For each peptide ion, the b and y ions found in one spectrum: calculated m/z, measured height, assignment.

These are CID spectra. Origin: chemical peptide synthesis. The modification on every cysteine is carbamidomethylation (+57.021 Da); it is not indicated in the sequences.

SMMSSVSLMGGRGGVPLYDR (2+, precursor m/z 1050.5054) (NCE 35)
> 350.120(2) b(3)
> 437.152(3) b(4)
> 453.209(5) y(3)
> 524.184(1) b(5)
> 545.294(3) y(10)++
> 566.293(2) y(4)
> 573.804(4) y(11)++
> 623.253(3) b(6)
> 639.325(6) y(12)++
> 641.291(2) b(13)++
> 663.346(65) y(5)
> 669.802(2) b(14)++
> 695.867(7) y(13)++
> 710.285(1) b(7)
> 719.336(3) b(15)++
> 739.383(10) y(14)++
> 762.414(7) y(6)
> 767.862(5) b(16)++
> 788.917(14) y(15)++
> 819.436(17) y(7)
> 823.369(6) b(8)
> 832.433(6) y(16)++
> 876.457(65) y(8)
> 905.936(3) b(18)++
> 941.469(15) y(18)++
> 954.409(4) b(9)
> 963.450(2) b(19)++
> 1006.989(17) y(19)++
> 1011.431(11) b(10)
> 1032.558(79) y(9)
> 1068.452(2) b(11)
> 1089.580(2) y(10)
> 1146.601(2) y(11)
> 1224.553(33) b(12)
> 1277.642(2) y(12)
> 1281.575(12) b(13)
> 1338.596(7) b(14)
> 1437.665(63) b(15)
> 1477.758(2) y(14)
> 1534.717(2) b(16)
> 1576.826(2) y(15)
> 1647.802(12) b(17)
> 1810.865(5) b(18)
> 1925.892(100) b(19)

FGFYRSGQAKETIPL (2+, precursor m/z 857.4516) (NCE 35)
> 342.239(2) y(3)
> 352.166(2) b(3)
> 472.225(10) b(8)++
> 507.743(1) b(9)++
> 515.229(2) b(4)
> 571.791(5) b(10)++
> 572.329(1) y(5)
> 636.312(13) b(11)++
> 671.330(12) b(5)
> 681.872(1) y(12)++
> 686.836(12) b(12)++
> 700.424(2) y(6)
> 743.378(100) b(13)++
> 755.407(2) y(13)++
> 758.362(5) b(6)
> 771.461(1) y(7)
> 783.917(3) y(14)++
> 791.904(8) b(14)++
> 815.383(12) b(7)
> 943.442(15) b(8)
> 1014.479(26) b(9)
> 1142.574(8) b(10)
> 1271.617(4) b(11)
> 1372.664(2) b(12)
> 1485.749(26) b(13)

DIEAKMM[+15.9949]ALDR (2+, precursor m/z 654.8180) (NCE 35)
> 229.118(17) b(2)
> 290.146(9) y(2)
> 358.161(22) b(3)
> 403.230(9) y(3)
> 429.198(22) b(4)
> 440.723(17) y(7)++
> 474.267(17) y(4)
> 476.241(87) y(8)++
> 510.249(4) b(9)++
> 540.762(61) y(9)++
> 557.293(17) b(5)
> 597.305(61) y(10)++
> 621.302(30) y(5)
> 688.333(43) b(6)
> 752.343(100) y(6)
> 835.369(4) b(7)
> 880.438(39) y(7)
> 951.475(39) y(8)
> 1019.490(9) b(9)
> 1080.518(17) y(9)
> 1134.517(22) b(10)

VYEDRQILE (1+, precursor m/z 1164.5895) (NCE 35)
> 392.182(1) b(3)
> 502.287(2) y(4)
> 507.209(1) b(4)
> 658.388(100) y(5)
> 663.310(28) b(5)
> 773.415(72) y(6)
> 791.368(14) b(6)
> 902.458(5) y(7)
> 904.452(18) b(7)
> 1017.536(60) b(8)
> 1065.521(1) y(8)

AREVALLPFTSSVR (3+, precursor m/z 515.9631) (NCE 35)
> 320.692(2) b(6)++
> 361.219(3) y(3)
> 377.235(25) b(7)++
> 397.214(100) y(7)++
> 425.761(7) b(8)++
> 448.251(6) y(4)
> 453.756(8) y(8)++
> 499.295(3) b(9)++
> 527.294(2) b(5)
> 549.299(12) y(5)
> 593.335(3) b(11)++
> 636.851(2) b(12)++
> 640.378(15) b(6)
> 696.367(4) y(6)
> 753.462(58) b(7)
> 793.420(35) y(7)

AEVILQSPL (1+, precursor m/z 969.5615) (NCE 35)
> 413.239(12) b(4)
> 444.245(5) y(4)
> 526.324(9) b(5)
> 557.329(4) y(5)
> 654.382(13) b(6)
> 670.413(4) y(6)
> 741.414(100) b(7)
> 769.482(1) y(7)
> 838.467(7) b(8)
> 898.524(2) y(8)

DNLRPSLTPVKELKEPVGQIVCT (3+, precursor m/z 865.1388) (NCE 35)
> 280.096(7) y(2)
> 298.661(1) b(5)++
> 379.165(3) y(3)
> 398.719(2) b(7)++
> 449.243(3) b(8)++
> 492.249(1) y(4)
> 497.769(3) b(9)++
> 499.262(7) b(4)
> 547.304(2) b(10)++
> 596.315(1) b(5)
> 611.351(2) b(11)++
> 675.872(8) b(12)++
> 677.329(5) y(6)
> 732.414(14) b(13)++
> 750.908(3) y(13)++
> 796.431(29) b(7)
> 848.969(3) y(15)++
> 873.450(4) y(8)
> 897.479(23) b(8)
> 899.493(3) y(16)++
> 909.510(3) b(16)++
> 959.044(24) b(17)++
> 987.555(5) b(18)++
> 994.532(2) b(9)
> 1002.492(6) y(9)
> 1048.077(3) y(19)++
> 1051.584(25) b(19)++
> 1093.600(17) b(10)
> 1108.126(57) b(20)++
> 1130.587(6) y(10)
> 1157.660(100) b(21)++
> 1221.695(4) b(11)
> 1243.672(4) y(11)
> 1350.738(1) b(12)
> 1372.714(3) y(12)

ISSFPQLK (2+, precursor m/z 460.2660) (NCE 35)
> 147.113(1) y(1)
> 201.123(27) b(2)
> 243.158(1) y(4)++
> 360.208(100) y(6)++
> 403.724(3) y(7)++
> 435.224(3) b(4)
> 485.308(21) y(4)
> 632.377(7) y(5)
> 719.409(80) y(6)
> 773.419(2) b(7)
> 806.441(17) y(7)

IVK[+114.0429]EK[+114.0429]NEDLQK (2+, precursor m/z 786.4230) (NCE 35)
> 275.171(3) y(2)
> 388.255(11) y(3)
> 455.298(16) b(3)
> 503.282(11) y(4)
> 584.340(7) b(4)
> 632.325(8) y(5)
> 649.341(1) b(9)++
> 680.347(100) y(9)++
> 713.370(10) b(10)++
> 729.881(42) y(10)++
> 746.368(19) y(6)
> 826.478(9) b(5)
> 940.521(5) b(6)
> 988.506(20) y(7)
> 1069.564(8) b(7)
> 1117.548(34) y(8)
> 1184.591(13) b(8)
> 1297.675(7) b(9)
> 1359.686(7) y(9)
> 1425.733(4) b(10)